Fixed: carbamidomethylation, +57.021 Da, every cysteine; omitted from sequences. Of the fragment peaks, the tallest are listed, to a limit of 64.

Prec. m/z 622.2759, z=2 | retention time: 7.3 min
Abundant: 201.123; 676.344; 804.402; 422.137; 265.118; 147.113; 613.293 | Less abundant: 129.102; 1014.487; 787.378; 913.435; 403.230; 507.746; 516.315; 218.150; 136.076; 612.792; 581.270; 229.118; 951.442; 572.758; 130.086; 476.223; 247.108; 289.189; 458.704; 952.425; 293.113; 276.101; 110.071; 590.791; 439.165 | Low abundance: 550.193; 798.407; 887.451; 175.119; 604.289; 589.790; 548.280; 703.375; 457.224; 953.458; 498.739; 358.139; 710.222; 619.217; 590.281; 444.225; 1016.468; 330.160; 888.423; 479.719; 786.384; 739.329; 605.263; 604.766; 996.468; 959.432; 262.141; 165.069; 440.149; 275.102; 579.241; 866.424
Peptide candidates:
  EYM[+15.9949]QCINAAK - 0.99
Mods: oxidation on M3
Monoisotopic mass: 1242.5373 Da
Matched intensity: 57%
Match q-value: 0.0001
Protein: Coiled-coil-helix-coiled-coil-helix domain containing 6a (chchd6a, A0A8D2ZZ86)
Protein's organism: Scophthalmus maximus
Stretches of unproven order: E1-Y2
Peak assignments: y1-H2O (129.102), y1-NH3 (130.086), immonium Y (136.076), y1 (147.113), y2-NH3 (201.123), y2 (218.150), a2 (265.118), b2-H2O (275.102), int M[+15.9949]Q (276.101), y3 (289.189), b2 (293.113), y6-NH3 2+ (330.160), y4 (403.230), b3-H2O (422.137), int YM[+15.9949]Q (439.165), b3 (440.149), y8-CH4SO 2+ (444.225), y8 2+ (476.223), y5 (516.315), b4-H2O (550.193), precursor-CH4SO 2+ (590.281), y6 (676.344), b5-H2O (710.222), y7-NH3 (787.378), y7 (804.402), y8 (951.442)

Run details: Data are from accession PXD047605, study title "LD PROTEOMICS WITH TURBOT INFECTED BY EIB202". Species sampled: Scophthalmus maximus. Turbot were injected intraperitoneally with PBS, live Edwardsiella piscicida EIB202, or inactivated EIB202 to test how immune stimulation changes the liver lipid droplet proteome. Liver lipid droplets were isolated 48 hours after injection and analysed by label-free quantitative proteomics. The sample: material: liver lipid droplets; time: 48 hours post-injection; treatment: PBS injection (control). Proteins were digested with trypsin. Fragment spectra were generated by HCD and measured on Q Exactive HF.